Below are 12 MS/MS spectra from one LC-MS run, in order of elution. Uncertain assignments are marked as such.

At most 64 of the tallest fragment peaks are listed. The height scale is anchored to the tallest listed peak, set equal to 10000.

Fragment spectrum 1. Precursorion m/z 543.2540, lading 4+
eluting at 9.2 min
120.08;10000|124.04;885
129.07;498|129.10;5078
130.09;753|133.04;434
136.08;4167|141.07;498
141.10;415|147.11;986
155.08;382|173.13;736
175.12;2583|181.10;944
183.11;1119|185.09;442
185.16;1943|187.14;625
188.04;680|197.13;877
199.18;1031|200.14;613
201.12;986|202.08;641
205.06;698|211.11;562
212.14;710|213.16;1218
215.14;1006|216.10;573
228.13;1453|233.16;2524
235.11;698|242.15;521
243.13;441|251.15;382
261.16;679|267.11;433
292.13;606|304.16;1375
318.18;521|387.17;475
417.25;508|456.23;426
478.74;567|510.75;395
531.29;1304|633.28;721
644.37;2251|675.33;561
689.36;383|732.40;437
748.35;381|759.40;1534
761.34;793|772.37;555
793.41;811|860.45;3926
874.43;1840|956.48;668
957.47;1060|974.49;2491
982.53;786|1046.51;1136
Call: unassigned
Measured neutral mass: 2168.987 Da

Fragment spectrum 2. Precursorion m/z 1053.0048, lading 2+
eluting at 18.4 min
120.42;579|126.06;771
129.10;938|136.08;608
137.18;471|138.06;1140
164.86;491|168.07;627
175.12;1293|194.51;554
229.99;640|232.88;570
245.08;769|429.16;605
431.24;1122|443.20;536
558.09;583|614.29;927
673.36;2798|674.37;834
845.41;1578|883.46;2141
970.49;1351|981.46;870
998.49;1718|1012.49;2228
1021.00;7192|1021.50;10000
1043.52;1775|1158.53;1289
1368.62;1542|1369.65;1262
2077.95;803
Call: RLQQELDDATM[+15.9949]DLEQQR [0.90]
Mods: oxidation on M11; Calculated monoisotopic mass: 2103.9855 Da; Measured neutral mass: 2103.995 Da
Matched peaks: [(175.12, "y1"), (431.24, "y3"), (673.36, "y5"), (883.46, "b7"), (970.49, "a8"), (981.46, "b8-NH3"), (998.49, "b8"), (1021.00, "precursor-CH4SO 2+"), (1021.50, "precursor-CH4SO 2+ isotope"), (1043.52, "y9-CH4SO"), (1158.53, "y10-CH4SO")]

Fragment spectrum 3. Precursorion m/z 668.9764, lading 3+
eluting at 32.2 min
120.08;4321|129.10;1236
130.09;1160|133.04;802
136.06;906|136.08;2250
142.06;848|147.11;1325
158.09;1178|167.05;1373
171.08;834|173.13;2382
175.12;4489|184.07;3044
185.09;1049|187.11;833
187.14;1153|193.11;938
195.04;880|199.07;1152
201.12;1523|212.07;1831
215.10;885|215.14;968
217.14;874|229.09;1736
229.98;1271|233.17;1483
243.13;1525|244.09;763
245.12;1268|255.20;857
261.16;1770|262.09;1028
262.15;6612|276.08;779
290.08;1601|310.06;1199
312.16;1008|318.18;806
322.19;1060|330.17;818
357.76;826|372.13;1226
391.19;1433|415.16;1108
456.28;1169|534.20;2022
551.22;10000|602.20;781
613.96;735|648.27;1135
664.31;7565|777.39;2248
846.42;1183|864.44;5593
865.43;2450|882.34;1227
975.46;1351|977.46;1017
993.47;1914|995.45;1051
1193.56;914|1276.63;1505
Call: NNDALHM[+15.9949]SLESLIC[+57.0215]ESR [0.99]
Mods: oxidation on M7 and carbamidomethylation on C14; Calculated monoisotopic mass: 2003.9041 Da; Measured neutral mass: 2003.907 Da
Matched peaks: [(133.04, "imm(C(cam))"), (158.09, "y1-NH3"), (173.13, "internal SL-CO"), (175.12, "y1"), (201.12, "internal SL"), (212.07, "b2-NH3"), (215.14, "internal LE-CO"), (229.09, "b2"), (243.13, "internal LE"), (245.12, "y2-NH3"), (262.09, "internal C[+57.0215]E-CO"), (262.15, "y2"), (290.08, "internal C[+57.0215]E"), (322.19, "internal ALH"), (372.13, "internal HM[+15.9949]S"), (391.19, "y3"), (415.16, "b4"), (534.20, "y4-NH3"), (551.22, "y4"), (648.27, "b6-NH3"), (664.31, "y5"), (777.39, "y6"), (846.42, "y7-H2O"), (882.34, "b8-NH3"), (975.46, "y8-H2O"), (993.47, "y8"), (1276.63, "y11-CH4SO")]

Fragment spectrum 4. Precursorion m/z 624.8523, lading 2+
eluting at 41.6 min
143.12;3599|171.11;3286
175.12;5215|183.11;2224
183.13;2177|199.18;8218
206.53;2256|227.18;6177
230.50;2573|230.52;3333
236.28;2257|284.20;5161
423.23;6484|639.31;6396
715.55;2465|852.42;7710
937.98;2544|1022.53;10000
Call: LLGITKDSVM[+15.9949]R [0.55]
Measured neutral mass: 1247.690 Da
Matched peaks: [(143.12, "internal LG-CO"), (171.11, "internal LG"), (175.12, "y1"), (199.18, "a2"), (227.18, "b2"), (284.20, "b3"), (852.42, "y7"), (1022.53, "y9")]

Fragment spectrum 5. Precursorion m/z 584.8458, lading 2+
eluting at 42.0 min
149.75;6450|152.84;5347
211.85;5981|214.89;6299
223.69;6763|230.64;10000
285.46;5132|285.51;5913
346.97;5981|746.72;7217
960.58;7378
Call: AHRPKRTFR [0.60]
Measured neutral mass: 1167.677 Da
Matched peaks: [(960.58, "y7")]

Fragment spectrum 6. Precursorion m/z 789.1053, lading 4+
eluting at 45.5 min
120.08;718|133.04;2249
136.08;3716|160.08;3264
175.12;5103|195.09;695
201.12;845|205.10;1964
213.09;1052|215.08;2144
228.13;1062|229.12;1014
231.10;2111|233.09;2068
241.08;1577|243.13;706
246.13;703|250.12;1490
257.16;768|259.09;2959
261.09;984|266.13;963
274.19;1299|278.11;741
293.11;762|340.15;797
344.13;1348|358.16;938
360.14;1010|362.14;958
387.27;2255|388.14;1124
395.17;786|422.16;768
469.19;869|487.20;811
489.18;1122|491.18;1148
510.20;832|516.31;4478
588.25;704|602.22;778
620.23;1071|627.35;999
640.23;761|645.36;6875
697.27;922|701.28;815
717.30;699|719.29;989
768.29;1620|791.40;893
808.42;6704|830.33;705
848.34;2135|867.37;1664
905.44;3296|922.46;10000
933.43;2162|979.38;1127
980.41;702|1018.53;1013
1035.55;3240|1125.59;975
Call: MTEEEVEMLVAGHEDSNGC[+57.0215]INYEELVR [0.99]
Mods: carbamidomethylation on C19; Calculated monoisotopic mass: 3152.3737 Da; Measured neutral mass: 3152.392 Da
Matched peaks: [(133.04, "imm(C(cam))"), (136.08, "imm(Y)"), (175.12, "y1"), (195.09, "internal GH"), (201.12, "internal EV-CO"), (205.10, "a2"), (213.09, "internal TE-H2O"), (215.08, "b2-H2O"), (228.13, "internal IN"), (229.12, "internal EV"), (231.10, "internal TE"), (233.09, "b2"), (241.08, "internal EE-H2O"), (243.13, "internal EL"), (250.12, "internal NY-CO"), (257.16, "y2-NH3"), (259.09, "internal EE"), (261.09, "internal EM"), (266.13, "internal AGH"), (274.19, "y2"), (278.11, "internal NY"), (293.11, "internal YE"), (340.15, "internal EEV-H2O"), (344.13, "b3-H2O"), (358.16, "internal EEV"), (360.14, "internal TEE"), (362.14, "b3"), (387.27, "y3"), (388.14, "internal EEE"), (395.17, "internal AGHE"), (422.16, "internal YEE"), (487.20, "internal EEEV"), (489.18, "internal TEEE"), (491.18, "b4"), (516.31, "y4"), (602.22, "b5-H2O"), (620.23, "b5"), (627.35, "y5-H2O"), (645.36, "y5"), (701.28, "b6-H2O"), (719.29, "b6"), (791.40, "y6-NH3"), (808.42, "y6"), (830.33, "b7-H2O"), (848.34, "b7"), (905.44, "y7-NH3"), (922.46, "y7"), (979.38, "b8"), (1018.53, "y8-NH3"), (1035.55, "y8")]

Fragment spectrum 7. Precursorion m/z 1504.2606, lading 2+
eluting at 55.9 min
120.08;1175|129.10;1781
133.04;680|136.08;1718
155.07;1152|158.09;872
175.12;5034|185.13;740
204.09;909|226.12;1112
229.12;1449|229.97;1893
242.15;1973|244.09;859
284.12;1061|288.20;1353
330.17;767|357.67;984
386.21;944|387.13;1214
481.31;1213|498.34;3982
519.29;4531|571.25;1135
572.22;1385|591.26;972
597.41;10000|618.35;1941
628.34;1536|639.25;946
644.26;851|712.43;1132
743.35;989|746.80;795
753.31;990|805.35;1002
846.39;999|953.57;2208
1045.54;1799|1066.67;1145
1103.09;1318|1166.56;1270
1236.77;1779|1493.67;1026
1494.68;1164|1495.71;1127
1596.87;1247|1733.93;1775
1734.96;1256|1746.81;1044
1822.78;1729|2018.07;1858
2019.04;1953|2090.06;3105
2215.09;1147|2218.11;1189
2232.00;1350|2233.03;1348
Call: VSSSSELDLPSGDHC[+57.0215]EAGLLQLDVPLLR [0.90]
Mods: carbamidomethylation on C15; Calculated monoisotopic mass: 3006.4968 Da; Measured neutral mass: 3006.507 Da
Matched peaks: [(133.04, "imm(C(cam))"), (158.09, "y1-NH3"), (175.12, "y1"), (229.12, "internal LD"), (242.15, "internal LQ"), (288.20, "y2"), (481.31, "y4-NH3"), (498.34, "y4"), (597.41, "y5"), (712.43, "y6"), (805.35, "b8"), (953.57, "y8"), (1045.54, "y19 2+"), (1066.67, "y9"), (1236.77, "y11"), (1596.87, "y14"), (1733.93, "y15"), (2090.06, "y19")]

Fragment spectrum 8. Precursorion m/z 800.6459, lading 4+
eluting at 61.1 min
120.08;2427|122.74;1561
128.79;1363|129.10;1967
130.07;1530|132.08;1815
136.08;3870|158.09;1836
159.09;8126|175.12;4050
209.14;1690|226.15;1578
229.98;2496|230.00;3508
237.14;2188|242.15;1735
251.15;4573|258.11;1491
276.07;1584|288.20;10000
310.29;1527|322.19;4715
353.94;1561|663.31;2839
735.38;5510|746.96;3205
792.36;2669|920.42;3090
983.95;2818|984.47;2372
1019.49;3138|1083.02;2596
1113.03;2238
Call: LHAVQGELQWAEELRDQYLQEMEDLR [0.90]
Mods: none; Calculated monoisotopic mass: 3198.5404 Da; Measured neutral mass: 3198.554 Da
Matched peaks: [(136.08, "imm(Y)"), (158.09, "y1-NH3"), (159.09, "imm(W)"), (175.12, "y1"), (242.15, "internal LQ"), (251.15, "b2"), (258.11, "internal QE"), (288.20, "y2"), (322.19, "b3"), (663.31, "y5"), (735.38, "b7"), (792.36, "y6"), (920.42, "y7"), (983.95, "y15 2+"), (1019.49, "y16 2+")]

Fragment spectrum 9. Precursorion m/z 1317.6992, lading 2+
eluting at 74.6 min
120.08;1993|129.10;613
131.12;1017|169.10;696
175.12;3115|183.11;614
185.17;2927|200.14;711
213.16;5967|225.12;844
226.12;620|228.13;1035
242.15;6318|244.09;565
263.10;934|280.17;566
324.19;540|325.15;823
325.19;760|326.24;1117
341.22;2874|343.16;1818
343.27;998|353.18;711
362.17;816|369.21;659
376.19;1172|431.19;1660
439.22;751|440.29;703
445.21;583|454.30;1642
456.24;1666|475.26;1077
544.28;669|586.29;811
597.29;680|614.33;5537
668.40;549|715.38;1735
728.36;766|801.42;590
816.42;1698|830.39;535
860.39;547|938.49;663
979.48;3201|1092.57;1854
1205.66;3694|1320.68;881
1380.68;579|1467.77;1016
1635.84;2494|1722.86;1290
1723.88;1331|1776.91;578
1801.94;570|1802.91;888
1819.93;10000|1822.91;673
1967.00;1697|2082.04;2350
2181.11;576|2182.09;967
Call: IVLQVDFPSPAFDIIYTTPQVDR [0.99]
Mods: none; Calculated monoisotopic mass: 2633.3741 Da; Measured neutral mass: 2633.384 Da
Matched peaks: [(120.08, "imm(F)"), (169.10, "internal PA"), (175.12, "y1"), (185.17, "a2"), (200.14, "internal QV-CO"), (213.16, "b2"), (226.12, "internal PQ"), (228.13, "internal QV"), (242.15, "internal LQ"), (263.10, "internal DF"), (325.19, "internal PQV"), (326.24, "b3"), (341.22, "internal VLQ"), (343.16, "internal QVD"), (353.18, "internal PSPA"), (362.17, "internal VDF"), (376.19, "internal FDI"), (431.19, "internal PAFD"), (440.29, "internal VLQV"), (454.30, "b4"), (456.24, "internal LQVD"), (544.28, "internal PAFDI"), (597.29, "y5-NH3"), (614.33, "y5"), (668.40, "b6"), (715.38, "y6"), (816.42, "y7"), (979.48, "y8"), (1092.57, "y9"), (1205.66, "y10"), (1320.68, "y11"), (1467.77, "y12"), (1635.84, "y14"), (1722.86, "y15"), (1801.94, "b16-NH3"), (1802.91, "y16-NH3"), (1819.93, "y16"), (1967.00, "y17"), (2082.04, "y18"), (2181.11, "y19")]

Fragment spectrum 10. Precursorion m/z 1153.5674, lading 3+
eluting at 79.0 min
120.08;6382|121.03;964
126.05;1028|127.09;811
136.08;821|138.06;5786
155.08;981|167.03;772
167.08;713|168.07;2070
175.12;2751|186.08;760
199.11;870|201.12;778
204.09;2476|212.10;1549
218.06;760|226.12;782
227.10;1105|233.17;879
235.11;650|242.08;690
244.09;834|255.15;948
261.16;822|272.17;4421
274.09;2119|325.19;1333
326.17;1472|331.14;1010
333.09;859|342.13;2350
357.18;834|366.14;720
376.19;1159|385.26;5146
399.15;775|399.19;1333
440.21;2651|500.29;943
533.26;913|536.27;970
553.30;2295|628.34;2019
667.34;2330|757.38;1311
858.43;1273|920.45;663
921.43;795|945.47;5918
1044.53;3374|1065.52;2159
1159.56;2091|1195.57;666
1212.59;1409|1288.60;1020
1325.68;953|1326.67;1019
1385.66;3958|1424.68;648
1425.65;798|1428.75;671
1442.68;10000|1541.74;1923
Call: NPLDINPSVDFLFDC[+57.0215]GLVGPEDVSTEQDLPR [0.90]
Mods: carbamidomethylation on C15; Calculated monoisotopic mass: 3457.6348 Da; Measured neutral mass: 3457.680 Da
Matched peaks: [(120.08, "imm(F)"), (127.09, "internal GP-CO"), (155.08, "internal GP"), (175.12, "y1"), (199.11, "internal PE-CO"), (212.10, "b2"), (218.06, "internal C[+57.0215]G"), (227.10, "internal PE"), (233.17, "internal FL-CO"), (244.09, "internal QD"), (255.15, "y2-NH3"), (261.16, "internal FL"), (272.17, "y2"), (325.19, "b3"), (326.17, "internal PLD"), (331.14, "internal C[+57.0215]GL"), (333.09, "internal DC[+57.0215]G"), (342.13, "internal PED"), (357.18, "internal QDL"), (376.19, "internal DFL"), (385.26, "y3"), (399.19, "internal PSVD"), (440.21, "b4"), (500.29, "y4"), (536.27, "b5-NH3"), (553.30, "b5"), (628.34, "y5"), (667.34, "b6"), (757.38, "y6"), (858.43, "y7"), (945.47, "y8"), (1044.53, "y9"), (1065.52, "b10"), (1159.56, "y10"), (1195.57, "b11-NH3"), (1212.59, "b11"), (1288.60, "y11"), (1325.68, "b12"), (1385.66, "y12"), (1424.68, "y13-H2O"), (1425.65, "y13-NH3"), (1442.68, "y13"), (1541.74, "y14")]

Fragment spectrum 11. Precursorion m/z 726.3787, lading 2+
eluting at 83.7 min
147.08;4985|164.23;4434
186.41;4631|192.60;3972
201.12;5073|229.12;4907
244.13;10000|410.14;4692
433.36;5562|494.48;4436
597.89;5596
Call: DLSTLLTM[+15.9949]FGLPQ [0.90]
Mods: oxidation on M8; Calculated monoisotopic mass: 1450.7378 Da; Measured neutral mass: 1450.743 Da
Matched peaks: [(147.08, "y1"), (201.12, "a2"), (229.12, "b2"), (244.13, "y2")]

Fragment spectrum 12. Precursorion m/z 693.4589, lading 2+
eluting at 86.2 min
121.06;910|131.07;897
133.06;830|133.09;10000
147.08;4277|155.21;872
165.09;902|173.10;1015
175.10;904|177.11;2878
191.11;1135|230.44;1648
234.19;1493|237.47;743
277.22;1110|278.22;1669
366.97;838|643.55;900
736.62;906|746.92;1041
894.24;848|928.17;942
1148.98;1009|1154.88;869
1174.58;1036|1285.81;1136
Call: not identified
Measured neutral mass: 1384.903 Da

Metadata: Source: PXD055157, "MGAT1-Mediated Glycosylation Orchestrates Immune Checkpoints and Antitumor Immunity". The sample analysed here came from Homo sapiens. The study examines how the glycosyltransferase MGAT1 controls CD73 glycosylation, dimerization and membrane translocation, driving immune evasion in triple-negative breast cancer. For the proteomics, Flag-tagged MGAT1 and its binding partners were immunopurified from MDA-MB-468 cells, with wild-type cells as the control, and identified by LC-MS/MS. Experimental condition: strain: MDA-MB-468; material: cell lysate; extract: anti-Flag immunopurification, on-bead digest. Proteins were cut into peptides with trypsin. Spectra were acquired by HCD fragmentation; the instrument was Q Exactive Plus.